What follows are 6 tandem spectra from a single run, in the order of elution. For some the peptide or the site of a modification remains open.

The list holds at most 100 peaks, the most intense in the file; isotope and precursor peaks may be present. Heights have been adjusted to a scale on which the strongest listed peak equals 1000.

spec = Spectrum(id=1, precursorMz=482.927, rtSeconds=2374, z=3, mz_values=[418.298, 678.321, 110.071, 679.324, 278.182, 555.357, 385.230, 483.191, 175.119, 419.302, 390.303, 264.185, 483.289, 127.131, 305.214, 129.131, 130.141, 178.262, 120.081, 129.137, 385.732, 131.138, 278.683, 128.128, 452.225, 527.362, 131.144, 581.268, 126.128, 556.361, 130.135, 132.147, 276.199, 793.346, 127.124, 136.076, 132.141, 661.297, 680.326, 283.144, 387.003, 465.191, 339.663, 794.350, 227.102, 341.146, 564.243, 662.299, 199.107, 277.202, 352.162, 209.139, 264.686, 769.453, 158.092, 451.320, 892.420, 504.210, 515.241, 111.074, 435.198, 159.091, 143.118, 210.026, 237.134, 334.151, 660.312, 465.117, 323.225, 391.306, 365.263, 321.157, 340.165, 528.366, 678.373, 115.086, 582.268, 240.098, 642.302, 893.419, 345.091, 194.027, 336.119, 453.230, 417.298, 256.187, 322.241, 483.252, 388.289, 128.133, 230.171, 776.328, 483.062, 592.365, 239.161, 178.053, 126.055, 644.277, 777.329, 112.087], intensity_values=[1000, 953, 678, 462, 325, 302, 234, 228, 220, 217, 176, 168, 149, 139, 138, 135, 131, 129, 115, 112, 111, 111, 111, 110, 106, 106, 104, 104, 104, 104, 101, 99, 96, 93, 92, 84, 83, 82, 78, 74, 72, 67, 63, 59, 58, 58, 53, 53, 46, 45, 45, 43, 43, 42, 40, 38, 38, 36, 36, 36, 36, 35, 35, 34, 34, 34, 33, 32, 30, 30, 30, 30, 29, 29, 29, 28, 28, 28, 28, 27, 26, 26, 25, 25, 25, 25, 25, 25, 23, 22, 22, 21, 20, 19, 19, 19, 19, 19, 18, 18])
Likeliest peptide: unidentified

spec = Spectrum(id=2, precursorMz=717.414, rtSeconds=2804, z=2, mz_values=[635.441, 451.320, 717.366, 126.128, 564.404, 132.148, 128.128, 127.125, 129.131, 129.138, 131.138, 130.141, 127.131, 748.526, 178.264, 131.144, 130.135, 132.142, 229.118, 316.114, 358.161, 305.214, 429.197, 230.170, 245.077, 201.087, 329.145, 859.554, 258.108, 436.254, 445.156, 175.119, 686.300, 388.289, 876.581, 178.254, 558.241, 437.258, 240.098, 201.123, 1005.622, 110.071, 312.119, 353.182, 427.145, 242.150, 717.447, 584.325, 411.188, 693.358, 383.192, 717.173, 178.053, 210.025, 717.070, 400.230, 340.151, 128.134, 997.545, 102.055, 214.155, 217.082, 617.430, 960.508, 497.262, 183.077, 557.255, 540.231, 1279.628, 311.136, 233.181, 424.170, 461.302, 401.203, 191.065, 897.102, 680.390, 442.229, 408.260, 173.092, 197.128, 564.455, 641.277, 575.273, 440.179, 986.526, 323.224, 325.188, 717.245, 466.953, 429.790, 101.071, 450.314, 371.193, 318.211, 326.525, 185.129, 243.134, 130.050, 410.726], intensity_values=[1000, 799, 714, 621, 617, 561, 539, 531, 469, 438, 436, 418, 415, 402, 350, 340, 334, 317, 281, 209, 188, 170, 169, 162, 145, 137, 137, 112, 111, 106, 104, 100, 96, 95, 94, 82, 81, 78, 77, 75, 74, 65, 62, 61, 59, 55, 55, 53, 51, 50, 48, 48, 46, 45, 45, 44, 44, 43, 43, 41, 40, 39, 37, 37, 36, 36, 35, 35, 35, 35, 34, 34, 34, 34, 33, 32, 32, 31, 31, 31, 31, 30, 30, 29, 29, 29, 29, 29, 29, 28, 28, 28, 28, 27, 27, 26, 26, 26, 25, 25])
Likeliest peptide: LDEAEQLALK[TMTpro]
Conf.: 50%
Other candidates: LDEAEQIALK[TMTpro] 50%
Annotated peaks for the first candidate: 451.320: y1+; 564.404: y2+; 635.441: y3+; 748.526: y4+; 876.581: y5+; 1005.622: y6+; 229.118: b2+; 358.161: b3+; 429.197: b4+; 558.241: b5+; 686.300: b6+; 617.430: y3-H2O+; 859.554: y5-NH3+; 340.151: b3-H2O+; 411.188: b4-H2O+; 540.231: b5-H2O+; 201.123: a2+; 401.203: a4+; 173.092: EA-CO internal; 183.077: EA-H2O internal; 185.129: LA internal; 201.087: EA internal; 214.155: QL-CO internal; 217.082: DE-CO internal; 240.098: EQ-H2O internal; 242.150: QL internal; 245.077: DE internal; 258.108: EQ internal; 311.136: AEQ-H2O internal; 316.114: DEA internal; 329.145: AEQ internal; 353.182: EQL-H2O internal; 371.193: EQL internal; 442.229: AEQL internal; 445.156: DEAE internal; 101.071: Q immonium; 102.055: E immonium; 305.214: cleaved tag; 126.128: reporter ion; 127.125: reporter ion; 127.131: reporter ion; 128.128: reporter ion; 128.134: reporter ion; 129.131: reporter ion; 129.138: reporter ion; 130.135: reporter ion; 130.141: reporter ion; 131.138: reporter ion; 131.144: reporter ion; 132.142: reporter ion; 132.148: reporter ion

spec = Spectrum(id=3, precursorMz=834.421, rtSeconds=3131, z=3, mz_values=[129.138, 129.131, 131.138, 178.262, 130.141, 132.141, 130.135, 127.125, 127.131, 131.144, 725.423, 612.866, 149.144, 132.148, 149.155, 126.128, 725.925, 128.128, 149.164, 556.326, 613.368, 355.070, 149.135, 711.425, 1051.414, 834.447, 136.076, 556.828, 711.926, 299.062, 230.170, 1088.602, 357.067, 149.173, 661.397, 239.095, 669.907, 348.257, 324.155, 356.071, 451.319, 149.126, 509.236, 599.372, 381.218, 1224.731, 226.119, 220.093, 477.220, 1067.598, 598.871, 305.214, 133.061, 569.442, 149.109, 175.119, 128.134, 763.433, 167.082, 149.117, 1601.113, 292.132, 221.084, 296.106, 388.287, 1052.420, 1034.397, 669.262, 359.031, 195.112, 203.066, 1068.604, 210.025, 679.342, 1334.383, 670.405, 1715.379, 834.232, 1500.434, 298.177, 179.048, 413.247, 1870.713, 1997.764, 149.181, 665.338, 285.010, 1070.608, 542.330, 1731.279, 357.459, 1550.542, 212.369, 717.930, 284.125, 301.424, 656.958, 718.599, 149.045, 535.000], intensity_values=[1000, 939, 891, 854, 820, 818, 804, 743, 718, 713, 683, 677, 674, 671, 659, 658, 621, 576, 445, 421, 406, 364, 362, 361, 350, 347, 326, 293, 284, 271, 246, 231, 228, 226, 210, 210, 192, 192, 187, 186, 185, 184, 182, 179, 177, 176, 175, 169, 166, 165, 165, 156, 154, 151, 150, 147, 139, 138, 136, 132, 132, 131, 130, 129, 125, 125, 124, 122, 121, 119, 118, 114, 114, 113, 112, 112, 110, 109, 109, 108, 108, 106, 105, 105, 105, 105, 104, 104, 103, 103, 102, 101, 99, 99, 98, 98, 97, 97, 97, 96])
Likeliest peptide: [TMTpro]-ENMK[TMTpro]LPQPPEGQC[Carbamidomethyl]YSN via the M+1 peak
Conf.: 75%
Annotated peaks: 220.093: y2+; 1051.414: y9+; 679.342: b3+; 556.326: b4++; 1224.731: b5+; 612.866: b5++; 661.397: b6++; 725.423: b7++; 203.066: y2-NH3+; 1034.397: y9-NH3+; 136.076: Y immonium; 305.214: cleaved tag; 126.128: reporter ion; 127.125: reporter ion; 127.131: reporter ion; 128.128: reporter ion; 128.134: reporter ion; 129.131: reporter ion; 129.138: reporter ion; 130.135: reporter ion; 130.141: reporter ion; 131.138: reporter ion; 131.144: reporter ion; 132.141: reporter ion; 132.148: reporter ion; 556.828: b4++ 13C; 613.368: b5++ 13C; 725.925: b7++ 13C; 1052.420: y9+ 13C

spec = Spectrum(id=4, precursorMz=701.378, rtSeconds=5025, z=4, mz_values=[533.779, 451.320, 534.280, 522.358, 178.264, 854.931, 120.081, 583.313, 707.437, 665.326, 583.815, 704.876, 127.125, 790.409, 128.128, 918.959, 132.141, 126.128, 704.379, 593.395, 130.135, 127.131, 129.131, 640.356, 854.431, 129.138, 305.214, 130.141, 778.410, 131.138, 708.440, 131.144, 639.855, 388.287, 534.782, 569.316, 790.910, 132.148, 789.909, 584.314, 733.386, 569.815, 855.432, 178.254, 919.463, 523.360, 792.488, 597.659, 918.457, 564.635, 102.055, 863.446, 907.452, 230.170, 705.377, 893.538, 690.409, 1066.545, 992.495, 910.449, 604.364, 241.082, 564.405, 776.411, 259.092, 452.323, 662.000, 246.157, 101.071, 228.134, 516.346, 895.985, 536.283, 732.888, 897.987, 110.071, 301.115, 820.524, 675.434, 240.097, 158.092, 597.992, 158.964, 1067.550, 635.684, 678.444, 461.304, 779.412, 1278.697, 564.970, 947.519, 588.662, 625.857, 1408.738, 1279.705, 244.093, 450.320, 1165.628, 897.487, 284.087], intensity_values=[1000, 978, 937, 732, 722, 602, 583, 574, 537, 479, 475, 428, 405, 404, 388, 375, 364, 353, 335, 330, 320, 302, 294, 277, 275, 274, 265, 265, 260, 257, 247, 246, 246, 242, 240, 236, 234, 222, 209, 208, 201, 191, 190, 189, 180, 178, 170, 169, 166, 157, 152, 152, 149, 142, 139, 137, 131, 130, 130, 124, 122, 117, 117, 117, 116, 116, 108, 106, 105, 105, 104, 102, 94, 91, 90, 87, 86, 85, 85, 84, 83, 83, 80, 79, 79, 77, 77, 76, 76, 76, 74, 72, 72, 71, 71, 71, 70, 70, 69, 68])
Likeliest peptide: [TMTpro]-LGEHN[Ammonia-loss]IDVLEGNEQFINAAK[TMTpro]
Conf.: 70%
Annotated peaks: 451.320: y1+; 522.358: y2+; 593.395: y3+; 707.437: y4+; 820.524: y5+; 604.364: b3+; 1066.545: b7+; 533.779: b7++; 1165.628: b8+; 583.313: b8++; 1278.697: b9+; 639.855: b9++; 704.379: b10++; 732.888: b11++; 789.909: b12++; 854.431: b13++; 918.457: b14++; 690.409: y4-NH3+; 228.134: IN internal; 244.093: NE internal; 301.115: EGN internal; 101.071: Q immonium; 102.055: E immonium; 110.071: H immonium; 120.081: F immonium; 305.214: cleaved tag; 126.128: reporter ion; 127.125: reporter ion; 127.131: reporter ion; 128.128: reporter ion; 129.131: reporter ion; 129.138: reporter ion; 130.135: reporter ion; 130.141: reporter ion; 131.138: reporter ion; 131.144: reporter ion; 132.141: reporter ion; 132.148: reporter ion; 452.323: y1+ 13C; 523.360: y2+ 13C; 534.280: b7++ 13C; 534.782: b7++ 13C2; 583.815: b8++ 13C; 584.314: b8++ 13C2; 640.356: b9++ 13C; 704.876: b10++ 13C; 705.377: b10++ 13C2; 708.440: y4+ 13C; 1067.550: b7+ 13C; 1279.705: b9+ 13C

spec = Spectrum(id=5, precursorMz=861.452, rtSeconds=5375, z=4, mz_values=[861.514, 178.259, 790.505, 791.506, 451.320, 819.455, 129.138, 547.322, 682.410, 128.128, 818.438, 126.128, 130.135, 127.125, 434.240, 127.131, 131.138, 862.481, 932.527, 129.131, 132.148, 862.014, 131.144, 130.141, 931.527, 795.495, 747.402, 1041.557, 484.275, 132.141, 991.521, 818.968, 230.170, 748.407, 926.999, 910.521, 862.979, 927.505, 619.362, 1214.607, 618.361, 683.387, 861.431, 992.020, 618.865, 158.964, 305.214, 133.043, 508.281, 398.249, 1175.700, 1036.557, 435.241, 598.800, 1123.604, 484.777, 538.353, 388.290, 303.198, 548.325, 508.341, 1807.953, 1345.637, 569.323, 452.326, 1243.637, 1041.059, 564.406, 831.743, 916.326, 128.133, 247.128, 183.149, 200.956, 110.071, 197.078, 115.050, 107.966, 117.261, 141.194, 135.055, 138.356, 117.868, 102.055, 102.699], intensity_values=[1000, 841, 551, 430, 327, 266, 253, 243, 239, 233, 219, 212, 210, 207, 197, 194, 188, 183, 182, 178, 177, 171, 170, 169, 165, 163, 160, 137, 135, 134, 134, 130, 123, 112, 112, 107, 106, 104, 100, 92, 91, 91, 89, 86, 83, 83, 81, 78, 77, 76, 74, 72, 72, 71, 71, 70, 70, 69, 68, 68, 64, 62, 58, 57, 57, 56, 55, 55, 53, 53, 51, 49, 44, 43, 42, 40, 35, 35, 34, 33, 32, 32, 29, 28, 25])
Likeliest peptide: [TMTpro]-TYLLDGSC[Carbamidomethyl]M[Oxidation]VEESGTLESQLEATK[TMTpro]R via the M+1 peak
Conf.: 90%
Protein's organism: Mus musculus
Annotated peaks: 683.387: y9++; 818.968: y12++; 926.999: y14++; 991.521: y15++; 1041.059: y16++; 569.323: b2+; 682.410: b3+; 795.495: b4+; 910.521: b5+; 1214.607: b8+; 1036.557: b7-H2O+; 102.055: E immonium; 133.043: C(cam) immonium; 305.214: cleaved tag; 126.128: reporter ion; 127.125: reporter ion; 127.131: reporter ion; 128.128: reporter ion; 128.133: reporter ion; 129.131: reporter ion; 129.138: reporter ion; 130.135: reporter ion; 130.141: reporter ion; 131.138: reporter ion; 131.144: reporter ion; 132.141: reporter ion; 132.148: reporter ion; 927.505: y14++ 13C; 992.020: y15++ 13C; 1041.557: y16++ 13C

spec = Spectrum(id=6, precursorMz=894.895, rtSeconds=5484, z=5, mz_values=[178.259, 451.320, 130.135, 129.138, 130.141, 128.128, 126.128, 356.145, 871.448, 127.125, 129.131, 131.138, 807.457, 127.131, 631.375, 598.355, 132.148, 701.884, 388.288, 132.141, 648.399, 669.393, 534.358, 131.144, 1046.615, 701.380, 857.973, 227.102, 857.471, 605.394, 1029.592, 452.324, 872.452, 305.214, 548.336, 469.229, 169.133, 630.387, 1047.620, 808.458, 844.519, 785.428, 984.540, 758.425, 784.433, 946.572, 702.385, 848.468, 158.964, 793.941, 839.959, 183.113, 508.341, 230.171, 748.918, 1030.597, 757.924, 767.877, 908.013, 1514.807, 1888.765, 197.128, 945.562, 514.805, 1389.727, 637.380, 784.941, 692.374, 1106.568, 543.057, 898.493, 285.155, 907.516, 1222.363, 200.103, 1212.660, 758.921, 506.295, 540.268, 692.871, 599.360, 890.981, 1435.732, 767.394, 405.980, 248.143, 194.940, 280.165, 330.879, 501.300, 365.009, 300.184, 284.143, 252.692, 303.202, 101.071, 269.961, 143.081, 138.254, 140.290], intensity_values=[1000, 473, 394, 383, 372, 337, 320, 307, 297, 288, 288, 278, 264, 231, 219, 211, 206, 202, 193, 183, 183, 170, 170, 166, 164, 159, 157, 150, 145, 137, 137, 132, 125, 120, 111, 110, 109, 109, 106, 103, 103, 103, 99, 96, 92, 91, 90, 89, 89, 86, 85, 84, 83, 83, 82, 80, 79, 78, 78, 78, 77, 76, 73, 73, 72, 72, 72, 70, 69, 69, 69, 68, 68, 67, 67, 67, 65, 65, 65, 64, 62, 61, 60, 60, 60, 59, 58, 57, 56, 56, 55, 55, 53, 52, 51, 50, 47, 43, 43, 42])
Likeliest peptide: QSK[TMTpro]PVTTPEEIAQVATISANGDK[TMTpro]DIGNIISDAM[Oxidation]K[TMTpro]
Conf.: 90%
Protein's organism: Mus musculus
Annotated peaks: 451.320: y1+; 598.355: y2+; 669.393: y3+; 871.448: y5+; 984.540: y6+; 648.399: b3+; 844.519: b5+; 945.562: b6+; 1046.615: b7+; 701.380: b10++; 757.924: b11++; 857.471: b13++; 534.358: y2-CH4SO+; 605.394: y3-CH4SO+; 767.394: y4-NH3+; 807.457: y5-CH4SO+; 630.387: b3-H2O+; 631.375: b3-NH3+; 1029.592: b7-NH3+; 514.805: b7-H2O++; 692.374: b10-H2O++; 748.918: b11-H2O++; 848.468: b13-H2O++; 898.493: b14-NH3++; 101.071: a1+; 285.155: IGN internal; 356.145: PEE internal; 469.229: PEEI internal; 540.268: PEEIA internal; 305.214: cleaved tag; 126.128: reporter ion; 127.125: reporter ion; 127.131: reporter ion; 128.128: reporter ion; 129.131: reporter ion; 129.138: reporter ion; 130.135: reporter ion; 130.141: reporter ion; 131.138: reporter ion; 131.144: reporter ion; 132.141: reporter ion; 132.148: reporter ion; 452.324: y1+ 13C; 599.360: y2+ 13C; 692.871: b10-H2O++ 13C; 701.884: b10++ 13C; 702.385: b10++ 13C2; 758.425: b11++ 13C; 758.921: b11++ 13C2; 808.458: y5-CH4SO+ 13C; 857.973: b13++ 13C; 872.452: y5+ 13C; 1030.597: b7-NH3+ 13C; 1047.620: b7+ 13C

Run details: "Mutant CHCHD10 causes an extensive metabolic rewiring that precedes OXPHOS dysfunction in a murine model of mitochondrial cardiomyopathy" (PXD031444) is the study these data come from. The sample was obtained from Mus musculus. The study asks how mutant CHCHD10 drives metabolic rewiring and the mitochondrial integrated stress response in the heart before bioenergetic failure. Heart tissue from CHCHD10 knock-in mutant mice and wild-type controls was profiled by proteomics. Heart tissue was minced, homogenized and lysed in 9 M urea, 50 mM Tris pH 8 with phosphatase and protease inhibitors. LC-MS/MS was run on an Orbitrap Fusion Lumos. The sample: material: heart. The protein sample was treated with trypsin for digestion. Instrument: Orbitrap Fusion Lumos (fragmentation by HCD).